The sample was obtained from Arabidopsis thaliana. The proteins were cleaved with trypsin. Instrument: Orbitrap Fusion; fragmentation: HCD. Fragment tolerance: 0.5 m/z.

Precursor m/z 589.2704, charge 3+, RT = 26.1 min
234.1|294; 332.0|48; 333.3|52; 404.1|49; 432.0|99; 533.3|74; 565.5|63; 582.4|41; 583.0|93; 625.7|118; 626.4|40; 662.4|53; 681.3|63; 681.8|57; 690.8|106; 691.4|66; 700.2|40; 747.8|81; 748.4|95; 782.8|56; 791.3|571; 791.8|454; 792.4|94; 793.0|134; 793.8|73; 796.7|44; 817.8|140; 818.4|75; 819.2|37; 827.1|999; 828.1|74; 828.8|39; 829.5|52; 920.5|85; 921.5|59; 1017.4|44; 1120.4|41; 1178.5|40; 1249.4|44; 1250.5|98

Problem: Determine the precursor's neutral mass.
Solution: It is 1764.789 Da, since (m/z − 1.00728) × 3 gives that value.

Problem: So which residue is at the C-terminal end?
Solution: The residue is lysine (K).

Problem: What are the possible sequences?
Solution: IASDESDKEEEEAVSK
Chance of being right: 99%

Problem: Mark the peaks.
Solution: y2 (234.1), y3 (333.3), y4 (404.1), y5 (533.3), y10²⁺ (582.4), y11²⁺ (625.7), y6 (662.4), b7-H2O (700.2), y13²⁺ (747.8), y14²⁺ (791.8), y15-H2O²⁺ (817.8), y15²⁺ (827.1), y8 (920.5), y8 M+1 (921.5), y11 (1250.5)

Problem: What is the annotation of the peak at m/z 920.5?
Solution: You are looking at y8 at m/z 920.5, which corresponds to the last 8 residues (EEEEAVSK), charge 1+.